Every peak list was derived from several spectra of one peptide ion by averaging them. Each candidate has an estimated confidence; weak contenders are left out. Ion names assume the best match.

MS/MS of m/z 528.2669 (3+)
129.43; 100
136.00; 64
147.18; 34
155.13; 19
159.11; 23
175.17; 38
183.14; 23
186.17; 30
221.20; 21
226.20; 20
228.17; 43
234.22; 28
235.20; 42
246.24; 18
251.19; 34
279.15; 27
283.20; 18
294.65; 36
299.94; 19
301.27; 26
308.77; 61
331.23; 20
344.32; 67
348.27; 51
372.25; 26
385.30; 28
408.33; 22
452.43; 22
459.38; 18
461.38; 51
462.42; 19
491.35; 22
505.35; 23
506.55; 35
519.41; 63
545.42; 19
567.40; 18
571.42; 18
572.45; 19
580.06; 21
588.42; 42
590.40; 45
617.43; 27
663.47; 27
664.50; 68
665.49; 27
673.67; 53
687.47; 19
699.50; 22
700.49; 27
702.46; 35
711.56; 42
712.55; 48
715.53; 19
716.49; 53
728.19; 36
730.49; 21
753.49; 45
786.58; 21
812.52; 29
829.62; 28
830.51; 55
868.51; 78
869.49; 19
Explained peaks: 147.18 (y1+ +K), 234.22 (y2+ +S), 348.27 (y3+ +N), 461.38 (y4+ +I), 590.40 (y5+ +E), 753.49 (y6+ +Y), 868.51 (y7+ +D), 728.19 (y12++), 372.25 (b4+), 519.41 (b5+ +F), 308.77 (b6++ +P), 715.53 (b7+ +V), 830.51 (b8+ +D), 331.23 (y3-NH3+), 812.52 (b8-H2O+), 491.35 (a5+), 462.42 (y4+ 13C), 869.49 (y7+ 13C)
Ranked matches:
#1 GASRFPVDYEINSK, confident, 99%
PTMs: none
Formula: C70H107N19O23
Theoretical neutral mass: 1581.7787 Da
Bond coverage: 11 of 13

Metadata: Sampled organism(s): Zea mays. Fragmentation by HCD. Fragment tolerance: 0.5 m/z.